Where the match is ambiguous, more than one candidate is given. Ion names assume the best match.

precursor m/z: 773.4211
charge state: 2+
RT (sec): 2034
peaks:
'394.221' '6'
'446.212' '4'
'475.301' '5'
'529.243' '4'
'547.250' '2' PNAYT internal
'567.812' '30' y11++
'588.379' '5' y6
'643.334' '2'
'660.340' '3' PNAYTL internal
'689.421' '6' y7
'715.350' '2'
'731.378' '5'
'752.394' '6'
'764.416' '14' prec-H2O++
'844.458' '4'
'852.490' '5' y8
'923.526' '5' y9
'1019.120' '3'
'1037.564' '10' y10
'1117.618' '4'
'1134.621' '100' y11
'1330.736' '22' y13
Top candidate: QSPVPNAYTLAISGK [firm, 99%]
Precursor error: +5.0 ppm | Matched intensity: 82% | Bond coverage: 7 of 14 | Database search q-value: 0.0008 | Neutral mass: 1544.828 Da | Stretches of unproven order: Q1-S2, P3-V4, L10-K15

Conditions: Organism of origin: Arabidopsis thaliana. The sample: strain: Col-0; time: 2.5 weeks growth; medium: soil, 16 hour photoperiod. Digestion of the proteins employed trypsin. Acquisition instrument: Q Exactive.